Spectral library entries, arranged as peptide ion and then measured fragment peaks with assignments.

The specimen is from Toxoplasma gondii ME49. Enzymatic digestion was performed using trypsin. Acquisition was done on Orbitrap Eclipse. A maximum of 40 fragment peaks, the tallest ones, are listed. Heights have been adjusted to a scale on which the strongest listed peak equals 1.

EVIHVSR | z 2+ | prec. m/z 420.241
-----
84.04 0.05 immonium E-H2O
84.08 0.05
86.10 0.49 immonium L/I
100.08 0.04
102.05 0.08 a1
110.07 0.50 immonium H
112.09 0.03 immonium R-NH3
129.10 0.08
136.08 0.06
145.10 0.08
147.11 0.06
156.10 0.04
166.06 0.07
173.09 0.04
175.12 0.22 y1
183.11 0.23
185.16 0.04
201.12 0.72 a2
209.14 0.11 internal HV-CO
211.11 0.08 b2-H2O
223.16 0.05 internal IH-CO
229.12 0.21 b2
234.12 0.04
237.13 0.13 internal HV
245.12 0.05 y2-NH3
249.64 1.00 y4++
251.15 0.16 internal IH
262.15 0.27 y2
306.19 0.22 y5++
319.20 0.03
343.21 0.04 y3-H2O
350.22 0.07 internal VIH
361.22 0.62 y3
411.24 0.16 prec-H2O++
433.26 0.07
461.25 0.08 b4-H2O
481.25 0.08 y4-NH3
498.28 0.96 y4
611.36 0.60 y5
667.35 0.08
-----
Estimated probability: 0.99

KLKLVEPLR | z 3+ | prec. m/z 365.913
-----
84.04 0.20 immonium E-H2O
84.08 1.00 immonium K-NH3
86.10 0.81 immonium L/I
101.07 0.09
102.05 0.13 immonium E
110.07 0.17
115.09 0.08
120.08 0.39
129.10 0.70
130.09 0.11
136.08 0.10
147.11 0.20
158.09 0.10 y1-NH3
175.12 0.52 y1
183.11 0.12
183.15 0.09 internal PL-CO
193.13 0.11 y3++
197.16 0.08
201.12 0.08 internal VE-CO
211.14 0.07 internal PL
219.68 0.08
229.12 0.07 internal VE
242.19 0.10 b2
253.09 0.36
260.19 0.07
269.21 0.15
271.18 0.07 y2-NH3
288.20 0.13 y2
348.16 0.13
368.23 0.10 y3-NH3
385.26 0.78 y3
385.31 0.07
466.34 0.08 b4-NH3
496.29 0.14 y4-H2O
505.28 0.07
514.30 0.16 y4
612.42 0.12
613.37 0.10 y5
618.34 0.09
726.45 0.12 y6
-----
Estimated probability: 0.99

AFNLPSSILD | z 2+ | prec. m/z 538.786
-----
86.10 1.00 immonium L/I
87.05 0.12 immonium N
120.08 0.23 immonium F
134.04 0.13 y1
136.08 0.10
147.11 0.04
171.08 0.05
185.09 0.05 internal PS
189.07 0.04
191.12 0.23 a2
200.14 0.04
219.11 0.17 b2
234.09 0.08
247.13 0.26 y2
254.11 0.09 internal PSS-H2O
262.12 0.06 internal FN
272.12 0.11 internal PSS
333.16 0.39 b3
339.20 0.05
357.21 0.09
360.15 0.05
367.20 0.14
385.21 0.14 internal LPSS
401.22 0.06
418.25 0.08 a4
446.24 0.13 b4
470.30 0.05
498.29 0.07 internal PSSIL
510.27 0.08
605.33 0.14
609.33 0.05
631.33 0.14 y6
699.35 0.08 b7-H2O
700.33 0.05 b7-NH3
717.36 0.13 b7
795.41 0.05
812.43 0.08 b8-H2O
815.47 0.12
829.42 0.09
830.44 0.14 b8
-----
Estimated probability: 0.99